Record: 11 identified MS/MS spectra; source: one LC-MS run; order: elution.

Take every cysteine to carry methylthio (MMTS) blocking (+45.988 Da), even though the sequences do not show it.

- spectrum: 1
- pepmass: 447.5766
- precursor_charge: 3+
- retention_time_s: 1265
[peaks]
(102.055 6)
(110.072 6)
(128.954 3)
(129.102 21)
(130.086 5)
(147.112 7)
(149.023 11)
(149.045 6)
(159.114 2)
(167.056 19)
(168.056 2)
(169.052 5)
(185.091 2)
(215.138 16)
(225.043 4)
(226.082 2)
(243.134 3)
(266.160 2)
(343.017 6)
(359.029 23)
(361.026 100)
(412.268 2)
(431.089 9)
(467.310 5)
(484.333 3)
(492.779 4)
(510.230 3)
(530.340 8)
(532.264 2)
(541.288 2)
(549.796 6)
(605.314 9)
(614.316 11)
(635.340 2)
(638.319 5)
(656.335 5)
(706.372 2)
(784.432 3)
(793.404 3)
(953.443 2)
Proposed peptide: LENSLKDEHKK
Probability correct: 99%
Elemental formula: C57H97N17O20; Calculated monoisotopic mass: 1339.7096 Da; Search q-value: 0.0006; Taxon: Saccharomyces cerevisiae; Residues whose order the peaks leave open: S4-L5, D7-E8, H9-K10
Assigned peaks:
102.055 → E immonium
110.072 → H immonium
129.102 → y1-H2O
130.086 → y1-NH3
147.112 → y1
215.138 → a2
243.134 → b2
412.268 → y3
492.779 → y8++
510.230 → internal KDEH
541.288 → y9-NH3++
549.796 → y9++
605.314 → y10-H2O++
614.316 → y10++
638.319 → y5-H2O
656.335 → y5
784.432 → y6

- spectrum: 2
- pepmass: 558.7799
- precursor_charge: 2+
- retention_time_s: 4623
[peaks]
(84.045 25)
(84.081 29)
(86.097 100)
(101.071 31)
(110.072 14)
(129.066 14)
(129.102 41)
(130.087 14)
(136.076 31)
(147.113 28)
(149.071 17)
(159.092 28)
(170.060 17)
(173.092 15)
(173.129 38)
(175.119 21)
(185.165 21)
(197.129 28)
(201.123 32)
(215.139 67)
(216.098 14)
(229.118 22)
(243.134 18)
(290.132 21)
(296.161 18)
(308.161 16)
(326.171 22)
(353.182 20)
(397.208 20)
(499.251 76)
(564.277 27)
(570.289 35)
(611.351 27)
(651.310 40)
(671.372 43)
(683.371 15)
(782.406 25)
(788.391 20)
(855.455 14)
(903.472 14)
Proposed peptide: WMQPELQGK
Probability correct: 90%
Elemental formula: C50H77N13O14S; Calculated monoisotopic mass: 1115.5434 Da; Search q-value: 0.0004; Taxon: Saccharomyces cerevisiae; Residues whose order the peaks leave open: W1-Q3, P4-G8
Assigned peaks:
84.045 → E-H2O immonium
84.081 → K-NH3 immonium
86.097 → L/I immonium
101.071 → Q immonium
129.102 → y1-H2O
130.087 → y1-NH3
147.113 → y1
159.092 → W immonium
290.132 → a2
671.372 → y6
782.406 → y7-NH3

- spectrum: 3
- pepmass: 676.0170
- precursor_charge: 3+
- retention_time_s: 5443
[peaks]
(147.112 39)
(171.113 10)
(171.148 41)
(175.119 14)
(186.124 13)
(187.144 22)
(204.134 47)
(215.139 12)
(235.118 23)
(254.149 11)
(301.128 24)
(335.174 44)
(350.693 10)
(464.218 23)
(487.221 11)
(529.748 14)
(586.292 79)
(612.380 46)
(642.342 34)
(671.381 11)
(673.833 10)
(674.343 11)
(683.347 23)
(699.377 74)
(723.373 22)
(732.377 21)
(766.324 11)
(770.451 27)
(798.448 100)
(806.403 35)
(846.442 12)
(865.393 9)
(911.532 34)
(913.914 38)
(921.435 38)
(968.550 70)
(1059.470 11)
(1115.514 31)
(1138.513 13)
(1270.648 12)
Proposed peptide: RSENVIVLGHDGSVVEMGK
Probability correct: 99%
Elemental formula: C85H144N26O29S; Calculated monoisotopic mass: 2025.0313 Da; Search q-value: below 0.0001; Taxon: Saccharomyces cerevisiae; Residues whose order the peaks leave open: R1-N4, G12-V14
Assigned peaks:
147.112 → y1
171.113 → internal LG
186.124 → y2-H2O
204.134 → y2
335.174 → y3
464.218 → y4
487.221 → b4
529.748 → y10++
586.292 → b5
671.381 → a6
673.833 → b13-H2O++
674.343 → b13-NH3++
699.377 → b6
723.373 → b14-H2O++
732.377 → b14++
770.451 → a7
798.448 → b7
806.403 → y8
846.442 → b16++
911.532 → b8
921.435 → y9
968.550 → b9
1115.514 → y11

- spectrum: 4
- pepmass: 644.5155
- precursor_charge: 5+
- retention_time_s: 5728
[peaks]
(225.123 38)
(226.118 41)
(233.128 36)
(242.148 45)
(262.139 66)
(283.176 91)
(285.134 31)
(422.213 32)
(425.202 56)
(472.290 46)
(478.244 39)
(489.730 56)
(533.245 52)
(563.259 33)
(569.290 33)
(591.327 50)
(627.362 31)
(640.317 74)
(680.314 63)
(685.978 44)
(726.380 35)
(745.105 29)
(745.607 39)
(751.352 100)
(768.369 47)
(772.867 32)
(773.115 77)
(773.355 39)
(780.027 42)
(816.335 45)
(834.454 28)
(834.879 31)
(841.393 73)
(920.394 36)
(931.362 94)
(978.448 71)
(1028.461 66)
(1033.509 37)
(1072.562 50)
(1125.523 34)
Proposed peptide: IQGNLHFAPGKPYQNAYGHFHDTSLYDK
Probability correct: 90%
Elemental formula: C148H208N40O42; Calculated monoisotopic mass: 3217.5370 Da; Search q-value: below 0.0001; Taxon: Saccharomyces cerevisiae; Residues whose order the peaks leave open: I1-Q2, G3-A8, P9-K11, P12-H19, D22-L25, D27-K28
Assigned peaks:
225.123 → b2-NH3
226.118 → internal APG
242.148 → b2
262.139 → y2
283.176 → internal PGK
422.213 → internal GNLH
425.202 → y3
489.730 → y8++
563.259 → y9++
685.978 → y17+++
780.027 → y20+++
841.393 → y7
978.448 → y8
1028.461 → y17++
1125.523 → y9

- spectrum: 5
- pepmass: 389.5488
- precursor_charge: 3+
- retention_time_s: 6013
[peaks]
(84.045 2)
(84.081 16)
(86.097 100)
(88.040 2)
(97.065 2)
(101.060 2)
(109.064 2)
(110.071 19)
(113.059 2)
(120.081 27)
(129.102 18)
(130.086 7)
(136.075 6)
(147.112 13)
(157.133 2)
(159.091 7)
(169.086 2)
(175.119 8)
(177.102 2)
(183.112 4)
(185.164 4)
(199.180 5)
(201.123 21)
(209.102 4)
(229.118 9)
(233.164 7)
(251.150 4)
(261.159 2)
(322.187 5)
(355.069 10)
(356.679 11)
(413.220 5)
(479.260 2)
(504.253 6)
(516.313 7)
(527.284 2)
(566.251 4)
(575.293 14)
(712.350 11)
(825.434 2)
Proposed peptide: IDILHAGNWK
Probability correct: 99%
Elemental formula: C54H83N15O14; Calculated monoisotopic mass: 1165.6244 Da; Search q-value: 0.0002; Taxon: Saccharomyces cerevisiae; Residues whose order the peaks leave open: I1-D2, G7-W9
Assigned peaks:
84.081 → K-NH3 immonium
86.097 → L/I immonium
88.040 → D immonium
110.071 → H immonium
129.102 → y1-H2O
130.086 → y1-NH3
147.112 → y1
159.091 → W immonium
201.123 → a2
209.102 → internal HA
229.118 → b2
251.150 → internal LH
322.187 → internal LHA
356.679 → y6++
413.220 → y7++
479.260 → internal DILH
504.253 → y4
575.293 → y5
712.350 → y6
825.434 → y7

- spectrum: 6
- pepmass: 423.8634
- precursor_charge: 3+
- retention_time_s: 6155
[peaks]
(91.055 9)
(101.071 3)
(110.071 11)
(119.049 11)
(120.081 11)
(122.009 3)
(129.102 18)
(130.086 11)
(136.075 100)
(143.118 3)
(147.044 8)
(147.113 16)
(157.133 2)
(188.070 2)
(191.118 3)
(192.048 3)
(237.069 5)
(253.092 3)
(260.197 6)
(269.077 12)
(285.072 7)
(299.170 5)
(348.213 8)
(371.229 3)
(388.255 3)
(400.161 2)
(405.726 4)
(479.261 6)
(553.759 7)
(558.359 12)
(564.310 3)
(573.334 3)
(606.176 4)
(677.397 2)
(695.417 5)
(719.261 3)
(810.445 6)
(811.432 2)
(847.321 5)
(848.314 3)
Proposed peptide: YCFDHGIQLK
Probability correct: 99%
Elemental formula: C57H84N14O15S2; Calculated monoisotopic mass: 1268.5682 Da; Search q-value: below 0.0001; Taxon: Saccharomyces cerevisiae; Residues whose order the peaks leave open: G6-I7
Assigned peaks:
101.071 → Q immonium
110.071 → H immonium
120.081 → F immonium
129.102 → y1-H2O
130.086 → y1-NH3
136.075 → Y immonium
147.113 → y1
253.092 → internal DH
260.197 → y2
285.072 → a2
299.170 → internal GIQ
348.213 → y6++
371.229 → y3-NH3
388.255 → y3
400.161 → internal FDH
405.726 → y7++
479.261 → y8++
553.759 → y9++
558.359 → y5
695.417 → y6
810.445 → y7

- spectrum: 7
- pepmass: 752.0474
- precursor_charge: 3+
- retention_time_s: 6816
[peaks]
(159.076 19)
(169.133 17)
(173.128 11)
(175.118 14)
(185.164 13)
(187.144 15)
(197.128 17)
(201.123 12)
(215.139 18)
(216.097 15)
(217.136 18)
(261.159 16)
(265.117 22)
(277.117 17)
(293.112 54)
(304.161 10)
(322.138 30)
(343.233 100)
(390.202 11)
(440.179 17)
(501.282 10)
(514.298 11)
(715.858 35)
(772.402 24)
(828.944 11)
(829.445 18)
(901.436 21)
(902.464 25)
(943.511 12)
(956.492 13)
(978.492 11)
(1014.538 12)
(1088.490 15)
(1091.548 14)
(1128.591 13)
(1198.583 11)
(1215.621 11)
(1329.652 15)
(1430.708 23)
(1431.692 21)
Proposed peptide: SAYEFLITNSDEKENGIPVK
Probability correct: 99%
Elemental formula: C100H156N24O35; Calculated monoisotopic mass: 2253.1165 Da; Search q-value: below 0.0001; Taxon: Saccharomyces cerevisiae; Residues whose order the peaks leave open: S1-A2, E4-F5, D11-I17, P18-K20
Assigned peaks:
159.076 → b2
169.133 → internal PV-CO
187.144 → internal IT-CO
197.128 → internal PV
215.139 → internal IT
216.097 → internal TN
261.159 → internal FL
265.117 → internal YE-CO
277.117 → internal EF
293.112 → internal YE
322.138 → b3
343.233 → y3
390.202 → internal EFL
440.179 → internal YEF
715.858 → y13++
772.402 → y14++
828.944 → y15++
829.445 → y15++ isotope
1128.591 → y10
1198.583 → y11-NH3
1215.621 → y11
1329.652 → y12
1430.708 → y13

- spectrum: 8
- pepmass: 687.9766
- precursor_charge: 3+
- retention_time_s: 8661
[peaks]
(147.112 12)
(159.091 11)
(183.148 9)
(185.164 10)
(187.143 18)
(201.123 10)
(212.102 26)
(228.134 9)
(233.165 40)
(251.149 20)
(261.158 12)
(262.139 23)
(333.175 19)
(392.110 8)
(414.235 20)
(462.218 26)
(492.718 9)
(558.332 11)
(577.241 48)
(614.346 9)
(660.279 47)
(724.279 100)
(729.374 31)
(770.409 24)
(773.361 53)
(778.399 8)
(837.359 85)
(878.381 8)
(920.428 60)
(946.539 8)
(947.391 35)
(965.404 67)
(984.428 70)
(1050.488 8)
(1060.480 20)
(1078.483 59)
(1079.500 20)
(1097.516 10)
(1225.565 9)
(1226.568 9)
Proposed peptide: KVADLSDCSLFIM[+15.9949]DEADK
Probability correct: 99%
Elemental formula: C86H140N20O32S3; Calculated monoisotopic mass: 2060.9105 Da; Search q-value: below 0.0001; Taxon: Saccharomyces cerevisiae; Residues whose order the peaks leave open: K1-D4, L5-S6
Assigned peaks:
147.112 → y1
201.123 → internal LS
233.165 → internal LF-CO
261.158 → internal LF
262.139 → y2
333.175 → y3
392.110 → internal M[+15.9949]DE
414.235 → b4
462.218 → y4
492.718 → y8++
577.241 → y5
614.346 → b6
660.279 → y6-CH4SO
724.279 → y6
729.374 → b7
773.361 → y7-CH4SO
837.359 → y7
878.381 → b8
920.428 → y8-CH4SO
947.391 → b9-H2O
965.404 → b9
984.428 → y8
1050.488 → a10
1060.480 → b10-H2O
1078.483 → b10
1079.500 → y9-H2O
1097.516 → y9
1225.565 → b11
1226.568 → b11 isotope

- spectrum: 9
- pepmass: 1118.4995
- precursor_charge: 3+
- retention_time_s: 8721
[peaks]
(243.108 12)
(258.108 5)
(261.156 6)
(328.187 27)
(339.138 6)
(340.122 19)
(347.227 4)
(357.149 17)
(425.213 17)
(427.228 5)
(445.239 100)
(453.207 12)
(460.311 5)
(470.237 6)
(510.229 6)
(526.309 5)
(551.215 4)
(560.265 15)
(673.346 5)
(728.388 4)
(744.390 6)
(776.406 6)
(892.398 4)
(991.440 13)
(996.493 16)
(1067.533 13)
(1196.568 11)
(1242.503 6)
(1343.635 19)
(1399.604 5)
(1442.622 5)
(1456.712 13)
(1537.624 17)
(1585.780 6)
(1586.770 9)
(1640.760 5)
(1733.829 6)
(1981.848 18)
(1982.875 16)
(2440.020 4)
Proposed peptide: QNNIGEQSMQELPEDQIEHEMEAIDPSNK
Probability correct: 90%
Elemental formula: C137H217N39O55S2; Calculated monoisotopic mass: 3352.4824 Da; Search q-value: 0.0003; Taxon: Saccharomyces cerevisiae; Residues whose order the peaks leave open: Q1-N2, G5-L12, P13-D15, Q16-I17, E18-E22, P26-S27, N28-K29
Assigned peaks:
243.108 → b2
258.108 → internal EQ
261.156 → y2
339.138 → b3-H2O
340.122 → b3-NH3
357.149 → b3
427.228 → y4-H2O
445.239 → y4
453.207 → b4-NH3
470.237 → b4
510.229 → b5-NH3
560.265 → y5
673.346 → y6
744.390 → y7
991.440 → y17++
1242.503 → b11-NH3
1399.604 → y12
1442.622 → y25++
1640.760 → y14
1981.848 → y17

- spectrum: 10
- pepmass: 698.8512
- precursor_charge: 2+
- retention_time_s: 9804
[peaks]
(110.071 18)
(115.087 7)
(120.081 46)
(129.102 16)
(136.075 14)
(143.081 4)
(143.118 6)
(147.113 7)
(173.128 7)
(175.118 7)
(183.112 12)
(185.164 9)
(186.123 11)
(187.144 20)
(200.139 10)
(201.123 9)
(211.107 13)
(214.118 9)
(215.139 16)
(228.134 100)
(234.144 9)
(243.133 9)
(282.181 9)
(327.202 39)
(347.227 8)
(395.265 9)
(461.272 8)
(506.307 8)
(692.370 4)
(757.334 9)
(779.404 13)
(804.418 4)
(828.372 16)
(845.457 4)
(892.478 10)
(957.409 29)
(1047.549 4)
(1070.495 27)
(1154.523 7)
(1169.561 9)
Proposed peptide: LNVIEACFNLSK
Probability correct: 99%
Elemental formula: C61H101N15O18S2; Calculated monoisotopic mass: 1395.6890 Da; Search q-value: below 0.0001; Taxon: Saccharomyces cerevisiae; Residues whose order the peaks leave open: L1-N2, C7-F8
Assigned peaks:
120.081 → F immonium
129.102 → y1-H2O
147.113 → y1
173.128 → internal LS-CO
183.112 → internal LS-H2O
186.123 → internal NV-CO
200.139 → a2
201.123 → internal LS
211.107 → b2-NH3
214.118 → internal NV
215.139 → internal IE-CO
228.134 → b2
234.144 → y2
243.133 → internal IE
327.202 → b3
347.227 → y3
461.272 → y4
757.334 → y6
828.372 → y7
957.409 → y8
1070.495 → y9
1169.561 → y10

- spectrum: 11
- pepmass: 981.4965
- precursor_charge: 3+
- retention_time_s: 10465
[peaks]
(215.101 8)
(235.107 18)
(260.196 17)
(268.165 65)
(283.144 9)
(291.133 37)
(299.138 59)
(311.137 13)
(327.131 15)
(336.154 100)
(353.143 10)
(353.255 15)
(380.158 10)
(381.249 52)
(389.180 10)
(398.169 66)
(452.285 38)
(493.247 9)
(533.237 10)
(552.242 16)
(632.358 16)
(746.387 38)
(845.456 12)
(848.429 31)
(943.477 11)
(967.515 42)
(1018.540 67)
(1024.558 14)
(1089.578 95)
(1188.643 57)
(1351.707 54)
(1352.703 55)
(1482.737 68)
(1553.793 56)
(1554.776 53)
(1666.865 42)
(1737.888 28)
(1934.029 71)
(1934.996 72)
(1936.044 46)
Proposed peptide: TAYYSFYLPVALAMYVAGITDEKDLK
Probability correct: 99%
Elemental formula: C139H208N28O40S; Calculated monoisotopic mass: 2941.4823 Da; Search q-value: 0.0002; Taxon: Saccharomyces cerevisiae; Residues whose order the peaks leave open: T1-Y3, Y4-L8, P9-V10, G18-I19, T20-D21, E22-D24, L25-K26
Assigned peaks:
235.107 → internal AY
260.196 → y2
268.165 → internal PVA
283.144 → internal FY-CO
299.138 → internal YY-CO
311.137 → internal FY
327.131 → internal YY
336.154 → b3
381.249 → internal LPVA
398.169 → internal AYY
452.285 → internal PVALA
632.358 → y5
848.429 → y7
967.515 → y18++
1018.540 → y9
1089.578 → y10
1188.643 → y11
1351.707 → y12
1352.703 → y12 isotope
1482.737 → y13
1553.793 → y14
1666.865 → y15
1737.888 → y16
1934.029 → y18

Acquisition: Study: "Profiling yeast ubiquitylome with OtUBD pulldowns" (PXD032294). Organism: Saccharomyces cerevisiae. The study tests an affinity resin built from a high-affinity ubiquitin-binding domain (OtUBD) for enriching ubiquitylated proteins from budding yeast lysates. One experiment compares OtUBD resin with a control resin under native and denaturing lysis. A second compares OtUBD-enriched ubiquitylomes of wild-type yeast with E3 ligase deletion strains (bre1Δ, pib1Δ) by label-free quantitation. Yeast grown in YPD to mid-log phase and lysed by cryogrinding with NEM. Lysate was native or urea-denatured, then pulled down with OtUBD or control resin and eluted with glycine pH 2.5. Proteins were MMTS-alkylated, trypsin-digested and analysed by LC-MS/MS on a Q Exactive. Sample conditions: material: whole cell lysate, affinity pulldown eluate; medium: YPD; time: mid-exponential phase. Digest: trypsin. These spectra were measured on Q Exactive.